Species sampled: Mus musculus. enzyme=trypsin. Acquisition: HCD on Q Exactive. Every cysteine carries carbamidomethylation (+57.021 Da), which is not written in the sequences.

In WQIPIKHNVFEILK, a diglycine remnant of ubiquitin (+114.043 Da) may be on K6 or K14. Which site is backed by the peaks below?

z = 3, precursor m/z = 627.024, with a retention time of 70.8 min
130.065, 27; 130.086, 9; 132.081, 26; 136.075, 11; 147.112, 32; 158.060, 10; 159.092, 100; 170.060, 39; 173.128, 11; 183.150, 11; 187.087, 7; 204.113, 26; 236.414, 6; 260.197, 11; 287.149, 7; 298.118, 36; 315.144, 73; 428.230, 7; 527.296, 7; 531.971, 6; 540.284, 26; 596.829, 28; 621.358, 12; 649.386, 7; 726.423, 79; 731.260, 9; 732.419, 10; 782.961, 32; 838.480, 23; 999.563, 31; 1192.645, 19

So it is K6: WQIPIK[+114.0429]HNVFEILK. y1 at 147.112, y2 at 260.197 and y5 at 649.386: consistent with K6, not with K14.

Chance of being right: 99%
Ion assignments: 147.11 -> y1 +K; 260.20 -> y2 +L; 649.39 -> y5 +FEI; 999.56 -> y8 +HNV; 621.36 -> y9²⁺ +K[+114.0429]; 726.42 -> y11²⁺ +PI; 782.96 -> y12²⁺ +I; 315.14 -> b2 +WQ; 428.23 -> b3 +I; 130.09 -> y1-NH3; 838.48 -> y13-NH3²⁺; 298.12 -> b2-NH3; 287.15 -> a2; 159.09 -> immonium W